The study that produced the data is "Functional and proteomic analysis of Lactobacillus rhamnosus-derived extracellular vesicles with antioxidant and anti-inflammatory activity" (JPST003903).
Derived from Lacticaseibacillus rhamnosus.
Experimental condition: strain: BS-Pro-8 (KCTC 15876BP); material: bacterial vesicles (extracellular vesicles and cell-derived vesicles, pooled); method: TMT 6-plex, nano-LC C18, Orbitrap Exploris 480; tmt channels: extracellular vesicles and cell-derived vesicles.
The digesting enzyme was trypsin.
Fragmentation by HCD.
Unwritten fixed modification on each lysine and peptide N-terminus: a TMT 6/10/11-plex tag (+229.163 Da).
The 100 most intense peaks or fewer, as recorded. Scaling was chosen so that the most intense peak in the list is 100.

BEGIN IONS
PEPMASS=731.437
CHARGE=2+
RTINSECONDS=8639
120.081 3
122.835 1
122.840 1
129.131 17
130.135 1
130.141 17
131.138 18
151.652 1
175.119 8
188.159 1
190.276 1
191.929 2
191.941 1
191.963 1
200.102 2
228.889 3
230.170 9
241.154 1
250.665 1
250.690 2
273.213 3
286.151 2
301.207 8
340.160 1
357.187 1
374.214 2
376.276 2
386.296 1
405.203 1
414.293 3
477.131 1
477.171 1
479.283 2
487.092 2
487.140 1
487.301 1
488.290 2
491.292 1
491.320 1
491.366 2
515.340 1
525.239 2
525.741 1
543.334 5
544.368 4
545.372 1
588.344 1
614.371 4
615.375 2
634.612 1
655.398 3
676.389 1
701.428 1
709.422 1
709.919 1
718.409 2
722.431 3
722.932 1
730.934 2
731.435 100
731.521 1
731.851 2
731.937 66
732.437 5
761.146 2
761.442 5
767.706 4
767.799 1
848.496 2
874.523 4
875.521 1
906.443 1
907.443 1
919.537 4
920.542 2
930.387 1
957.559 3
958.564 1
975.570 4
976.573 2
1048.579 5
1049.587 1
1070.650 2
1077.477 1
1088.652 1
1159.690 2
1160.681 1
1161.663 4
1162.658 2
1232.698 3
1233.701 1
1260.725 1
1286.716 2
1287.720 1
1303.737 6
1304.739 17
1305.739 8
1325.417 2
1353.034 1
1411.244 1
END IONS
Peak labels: y1 = 175.119; y3 = 374.214; y4 = 487.301; y5 = 588.344; y6 = 701.428; y7 = 848.496; y8 = 919.537; y9 = 1048.579; y10 = 1161.663; b1 = 301.207; b2 = 414.293; b3 = 543.334; b4 = 614.371; b5 = 761.442; b6 = 874.523; b7 = 975.570; b8 = 1088.652; b9 = 1159.690; y2-17 = 286.151; y3-17 = 357.187; b7-18 = 957.559; b8-18 = 1070.650; a1 = 273.213; a2 = 386.296; a3 = 515.340; precursor-18^2+ = 722.431; precursor^2+ = 731.435; internal AQ = 200.102; immonium F = 120.081; tag ion = 230.170; reporter ion = 129.131; reporter ion = 130.135; reporter ion = 130.141; reporter ion = 131.138; b4 isotope = 615.375; precursor-18^2+ isotope = 722.932; precursor^2+ isotope = 731.937; precursor^2+ 2nd isotope = 732.437; b6 isotope = 875.521; y8 isotope = 920.542; b7-18 isotope = 958.564; b7 isotope = 976.573; y9 isotope = 1049.587; y10 isotope = 1162.658
Candidate: ALEAFLTIAQR
ID confidence: high, 99%
Modified residues: only the fixed ones; Elemental formula: C64[13C]4H113N16[15N]O18; Theoretical neutral mass: 1460.8554 Da; Explained intensity: 75%; Backbone bonds with an ion: 10 of 10; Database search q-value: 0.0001; Protein: Dipeptidase PepV (pepV, A0A508Z0V2); Protein positions: 48-58; Protein's organism: Lacticaseibacillus rhamnosus; Measured neutral mass: 1460.859 Da; Order not fixed by the main ion series: none